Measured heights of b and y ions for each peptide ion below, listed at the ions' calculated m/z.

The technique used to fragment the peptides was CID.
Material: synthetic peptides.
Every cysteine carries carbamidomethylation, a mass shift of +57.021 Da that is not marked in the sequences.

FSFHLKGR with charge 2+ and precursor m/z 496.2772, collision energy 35
175.119; I=7 y1 | 232.140; I=18 y2 | 235.108; I=7 b2 | 237.163; I=1 y4²⁺ | 260.121; I=1 b4²⁺ | 305.693; I=52 y5²⁺ |
316.663; I=1 b5²⁺ | 360.235; I=48 y3 | 379.227; I=100 y6²⁺ | 382.176; I=3 b3 | 422.743; I=63 y7²⁺ | 473.319; I=89 y4 |
519.235; I=15 b4 | 610.378; I=58 y5 | 632.319; I=31 b5 | 757.447; I=23 y6 | 760.414; I=8 b6 | 817.436; I=3 b7 |
844.479; I=11 y7

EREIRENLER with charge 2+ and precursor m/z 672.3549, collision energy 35
286.151; I=13 b2 | 304.162; I=4 y2 | 407.214; I=1 b6²⁺ | 415.194; I=11 b3 | 417.246; I=6 y3 | 520.778; I=34 b8²⁺ |
528.278; I=6 b4 | 529.783; I=11 y8²⁺ | 531.289; I=23 y4 | 585.299; I=74 b9²⁺ | 607.834; I=80 y9²⁺ | 660.331; I=15 y5 |
684.379; I=28 b5 | 813.421; I=7 b6 | 816.432; I=1 y6 | 927.464; I=7 b7 | 929.516; I=19 y7 | 1040.548; I=30 b8 |
1058.559; I=18 y8 | 1169.591; I=100 b9 | 1214.660; I=3 y9

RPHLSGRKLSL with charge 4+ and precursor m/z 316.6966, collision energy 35
110.071; I=1 imm H | 127.584; I=1 b2²⁺ | 131.078; I=1 b3³⁺ | 132.102; I=1 y1 | 196.114; I=1 b3²⁺ | 206.143; I=1 y5³⁺ |
216.791; I=1 b6³⁺ | 219.134; I=1 y2 | 225.150; I=1 y6³⁺ | 230.660; I=1 y4²⁺ | 252.656; I=1 b4²⁺ | 254.161; I=32 y7³⁺ |
254.161; I=32 b2 | 268.824; I=1 b7³⁺ | 291.855; I=1 y8³⁺ | 296.172; I=1 b5²⁺ | 308.711; I=1 y5²⁺ | 311.523; I=1 b8³⁺ |
337.221; I=1 y6²⁺ | 337.542; I=100 y9³⁺ | 349.217; I=1 b9³⁺ | 369.893; I=1 y10³⁺ | 378.228; I=5 b10³⁺ | 380.737; I=2 y7²⁺ |
391.220; I=1 b3 | 402.733; I=1 b7²⁺ | 437.279; I=4 y8²⁺ | 460.313; I=1 y4 | 466.780; I=1 b8²⁺ | 504.304; I=1 b4 |
505.809; I=1 y9²⁺ | 523.323; I=1 b9²⁺ | 554.335; I=1 y10²⁺ | 591.336; I=1 b5 | 648.358; I=1 b6 | 673.436; I=1 y6 |
760.468; I=1 y7

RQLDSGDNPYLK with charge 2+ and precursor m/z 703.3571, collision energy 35
260.197; I=10 y2 | 285.167; I=2 b2 | 329.169; I=1 b6²⁺ | 375.195; I=5 y6²⁺ | 386.683; I=1 b7²⁺ | 398.251; I=5 b3 |
403.706; I=1 y7²⁺ | 423.260; I=5 y3 | 443.704; I=10 b8²⁺ | 492.231; I=18 b9²⁺ | 513.278; I=69 b4 | 520.313; I=29 y4 |
561.277; I=1 y10²⁺ | 573.762; I=11 b10²⁺ | 600.310; I=4 b5 | 630.304; I=8 b11²⁺ | 634.356; I=61 y5 | 657.331; I=3 b6 |
749.383; I=1 y6 | 772.358; I=100 b7 | 806.404; I=2 y7 | 886.401; I=86 b8 | 893.436; I=46 y8 | 983.454; I=2 b9 |
1008.463; I=3 y9 | 1121.547; I=2 y10 | 1146.517; I=36 b10 | 1249.606; I=4 y11 | 1259.601; I=30 b11

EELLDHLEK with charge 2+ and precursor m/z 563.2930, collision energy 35
259.092; I=22 b2 | 263.653; I=1 y4²⁺ | 276.155; I=12 y2 | 369.177; I=1 b6²⁺ | 372.177; I=17 b3 | 377.708; I=9 y6²⁺ |
389.239; I=15 y3 | 425.719; I=2 b7²⁺ | 434.250; I=44 y7²⁺ | 485.261; I=6 b4 | 490.240; I=12 b8²⁺ | 498.772; I=20 y8²⁺ |
526.298; I=47 y4 | 600.288; I=6 b5 | 641.325; I=100 y5 | 737.346; I=8 b6 | 754.409; I=69 y6 | 850.430; I=12 b7 |
867.493; I=70 y7 | 979.473; I=26 b8 | 996.536; I=1 y8

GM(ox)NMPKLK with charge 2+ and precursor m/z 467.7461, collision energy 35
147.113; I=13 y1 | 205.064; I=19 b2 | 243.176; I=2 y4²⁺ | 260.197; I=12 y2 | 319.107; I=23 b3 | 338.151; I=1 b6²⁺ |
365.718; I=10 y6²⁺ | 388.292; I=6 y3 | 439.235; I=52 y7²⁺ | 450.148; I=58 b4 | 485.345; I=100 y4 | 547.200; I=2 b5 |
616.385; I=24 y5 | 675.295; I=5 b6 | 730.428; I=83 y6 | 788.379; I=40 b7 | 877.463; I=1 y7